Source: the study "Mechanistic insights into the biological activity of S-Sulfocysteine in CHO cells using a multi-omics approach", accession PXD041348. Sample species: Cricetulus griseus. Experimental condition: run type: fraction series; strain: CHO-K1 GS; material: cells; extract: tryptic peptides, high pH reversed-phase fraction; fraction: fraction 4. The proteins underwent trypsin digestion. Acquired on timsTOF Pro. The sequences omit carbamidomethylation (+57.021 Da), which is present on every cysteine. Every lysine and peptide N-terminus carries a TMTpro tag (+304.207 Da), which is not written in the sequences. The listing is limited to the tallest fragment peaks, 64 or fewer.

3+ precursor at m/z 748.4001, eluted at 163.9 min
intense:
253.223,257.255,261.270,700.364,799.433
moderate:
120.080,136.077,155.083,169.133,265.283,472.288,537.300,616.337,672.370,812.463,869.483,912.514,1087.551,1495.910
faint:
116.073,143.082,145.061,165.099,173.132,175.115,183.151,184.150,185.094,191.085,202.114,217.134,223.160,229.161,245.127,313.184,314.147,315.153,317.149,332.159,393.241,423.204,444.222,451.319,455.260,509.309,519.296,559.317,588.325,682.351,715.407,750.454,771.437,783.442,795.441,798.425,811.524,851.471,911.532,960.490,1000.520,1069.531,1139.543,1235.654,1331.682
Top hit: TMYVLPFSMGPVGSPLSR (confidence 0.99)
Modifications: only the fixed ones
Molecular formula: C96[13C]7H164N22[15N]2O27S2
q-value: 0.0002
Neutral mass: 2242.178 Da
Peak labels: 799.43: b4+ | 700.36: b3+ | 869.48: y9+ | 812.46: y8+ | 912.51: b5+ | 136.08: Imm-Y | 120.08: Imm-F | 537.30: b2+ | 616.34: y6+ | 1087.55: y11+ | 672.37: a3+ | 472.29: y4+ | 1000.52: y10+ | 715.41: y7+ | 771.44: a4+ | 1331.68: y13+ | 217.13: PF-CO internal | 332.16: PFS internal | 559.32: y5+ | 314.15: PFS-H2O internal | 509.31: a2+ | 851.47: y9-H2O+ | 455.26: y4-NH3+ | 145.06: GS internal | 245.13: PF internal | 682.35: b3-H2O+